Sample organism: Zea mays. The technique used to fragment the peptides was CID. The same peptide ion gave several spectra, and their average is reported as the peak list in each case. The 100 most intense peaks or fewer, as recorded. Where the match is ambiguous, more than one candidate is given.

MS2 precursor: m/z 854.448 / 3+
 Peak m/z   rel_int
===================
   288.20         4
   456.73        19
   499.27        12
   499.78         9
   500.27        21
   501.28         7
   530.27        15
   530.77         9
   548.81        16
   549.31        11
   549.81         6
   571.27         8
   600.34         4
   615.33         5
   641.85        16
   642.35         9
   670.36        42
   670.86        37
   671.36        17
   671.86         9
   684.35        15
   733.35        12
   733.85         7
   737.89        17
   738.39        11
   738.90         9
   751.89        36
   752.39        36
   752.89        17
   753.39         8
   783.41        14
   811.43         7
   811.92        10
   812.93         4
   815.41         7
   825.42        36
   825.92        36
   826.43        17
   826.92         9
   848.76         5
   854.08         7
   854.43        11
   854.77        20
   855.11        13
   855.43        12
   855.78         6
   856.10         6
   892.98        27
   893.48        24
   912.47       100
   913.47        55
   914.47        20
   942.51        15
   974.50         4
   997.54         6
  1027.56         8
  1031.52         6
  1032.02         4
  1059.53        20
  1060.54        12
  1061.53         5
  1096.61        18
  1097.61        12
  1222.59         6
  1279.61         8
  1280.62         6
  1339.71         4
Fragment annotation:
288.20  y2 +LR
500.27  y4 +PD
815.41  y7 +DTV
912.47  y8 +P
456.73  y8^2
1059.53  y9 +F
530.27  y9^2
1222.59  y10 +Y
1279.61  y11 +G
733.35  y12^2 +W
615.33  b5
997.54  b9
499.27  b9^2
1096.61  b10 +V
548.81  b10^2
641.85  b11^2 +W
1339.71  b12 +G
670.36  b12^2
751.89  b13^2 +Y
825.42  b14^2 +F
1031.52  b18^2
848.76  p-NH3^3
854.43  p^3
501.28  int LHLH
499.78  b9^2 M+1
530.77  y9^2 M+1
549.31  b10^2 M+1
549.81  b10^2 M+2
642.35  b11^2 M+1
670.86  b12^2 M+1
671.36  b12^2 M+2
671.86  b12^2 M+3
733.85  y12^2 M+1
752.39  b13^2 M+1
752.89  b13^2 M+2
753.39  b13^2 M+3
825.92  b14^2 M+1
826.43  b14^2 M+2
826.92  b14^2 M+3
854.77  p^3 M+1
855.11  p^3 M+2
855.43  p^3 M+3
913.47  y8 M+1
914.47  y8 M+2
1032.02  b18^2 M+1
1060.54  y9 M+1
1061.53  y9 M+2
1097.61  b10 M+1
1280.62  y11 M+1
Peptide call: NLHLHPTALVWGYFPDTVPDLR
Confidence in the match: fairly confident
Modifications: none; Calculated monoisotopic mass: 2560.3227 Da; Intensity explained: 81%; Bonds covered: 10 of 21; Residues whose order the peaks leave open: N1-H5, P6-L9, D16-V18, P19-D20, L21-R22